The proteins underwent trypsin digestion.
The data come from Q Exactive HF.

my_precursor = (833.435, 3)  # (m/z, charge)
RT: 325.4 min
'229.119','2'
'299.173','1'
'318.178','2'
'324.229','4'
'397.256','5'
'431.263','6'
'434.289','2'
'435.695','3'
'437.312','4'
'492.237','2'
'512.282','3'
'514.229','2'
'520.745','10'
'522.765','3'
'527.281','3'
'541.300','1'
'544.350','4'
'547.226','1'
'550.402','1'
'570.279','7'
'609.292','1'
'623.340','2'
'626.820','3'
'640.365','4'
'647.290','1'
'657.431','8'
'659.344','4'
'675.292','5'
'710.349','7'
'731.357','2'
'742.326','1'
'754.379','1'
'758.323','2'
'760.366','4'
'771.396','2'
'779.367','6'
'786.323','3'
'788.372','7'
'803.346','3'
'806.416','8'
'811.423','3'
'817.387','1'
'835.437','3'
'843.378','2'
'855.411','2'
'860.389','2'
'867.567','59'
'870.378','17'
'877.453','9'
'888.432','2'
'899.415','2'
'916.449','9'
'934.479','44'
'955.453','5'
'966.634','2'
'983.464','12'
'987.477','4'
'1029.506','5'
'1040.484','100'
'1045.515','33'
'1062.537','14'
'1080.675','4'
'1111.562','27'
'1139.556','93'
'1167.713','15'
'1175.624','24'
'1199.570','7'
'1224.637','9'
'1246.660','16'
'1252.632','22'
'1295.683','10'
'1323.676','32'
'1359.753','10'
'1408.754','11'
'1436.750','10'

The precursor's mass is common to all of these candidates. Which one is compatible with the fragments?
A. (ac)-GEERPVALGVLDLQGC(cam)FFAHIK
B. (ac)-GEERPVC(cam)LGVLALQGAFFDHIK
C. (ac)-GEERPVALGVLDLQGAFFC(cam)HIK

Best fit: B

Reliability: 99%
Explained peaks: 299.173 int LQG, 397.256 y3+, 435.695 b7++, 492.237 b8++, 512.282 y4+, 514.229 b4+, 520.745 b9++, 522.765 y9-H2O++, 570.279 b10++, 626.820 b11++, 710.349 b6+, 806.416 y6+, 811.423 b15++, 870.378 b7+, 877.453 y7+, 934.479 y8+, 983.464 b8+, 1040.484 b9+, 1045.515 y9-NH3+, 1062.537 y9+, 1111.562 a10+, 1139.556 b10+, 1175.624 y10+, 1224.637 a11+, 1246.660 y11+, 1252.632 b11+, 1295.683 a12+, 1323.676 b12+, 1359.753 y12+, 1436.750 b13+
Looks chimeric with: VELNALMTDETISNVPILILGNK [z=3] - 229.119 b2+, 318.178 y3+, 431.263 y4+, 527.281 b5+, 640.365 b6+, 657.431 y6+, 867.567 y8+, 966.634 y9+, 987.477 b9+, 1080.675 y10+, 1167.713 y11+